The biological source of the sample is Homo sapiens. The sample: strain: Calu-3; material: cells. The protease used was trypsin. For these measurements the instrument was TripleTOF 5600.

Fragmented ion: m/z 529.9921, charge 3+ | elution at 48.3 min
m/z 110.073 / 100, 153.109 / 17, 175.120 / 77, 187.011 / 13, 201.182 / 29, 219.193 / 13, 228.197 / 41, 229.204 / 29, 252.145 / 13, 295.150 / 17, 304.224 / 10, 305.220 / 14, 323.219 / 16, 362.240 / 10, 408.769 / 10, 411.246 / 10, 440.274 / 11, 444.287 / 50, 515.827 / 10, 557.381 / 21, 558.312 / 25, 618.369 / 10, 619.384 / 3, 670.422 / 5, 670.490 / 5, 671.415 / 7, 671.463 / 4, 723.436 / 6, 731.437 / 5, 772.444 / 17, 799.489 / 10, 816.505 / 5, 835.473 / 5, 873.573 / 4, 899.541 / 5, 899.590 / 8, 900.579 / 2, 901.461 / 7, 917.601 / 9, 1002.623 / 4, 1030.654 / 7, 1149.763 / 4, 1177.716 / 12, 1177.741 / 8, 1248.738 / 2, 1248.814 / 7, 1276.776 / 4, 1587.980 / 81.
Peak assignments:
ion	m/z
y(1)	175.120
y(3)	411.246
y(4)	558.312
y(6)	772.444
b(4)²⁺	408.769
b(6)	1030.654
b(6)²⁺	515.827
b(7)	1177.716
b(8)	1276.776
y(2)-NH3	295.150
b(2)-NH3	557.381
b(4)-NH3	799.489
imm H	110.073
Candidate peptides:
1. (itraq8)-RLLETLFVHR	high
Mods: an iTRAQ 8-plex tag on the N-terminus
Molecular formula: C66[13C]7H122N21[15N]O17
Theoretical neutral mass: 1586.9563 Da
Matched intensity: 41%
Source protein: Very-long-chain enoyl-CoA reductase (TECR, Q9NZ01)
Residues: 141-150
Taxon: Homo sapiens
Observed mass: 1586.954 Da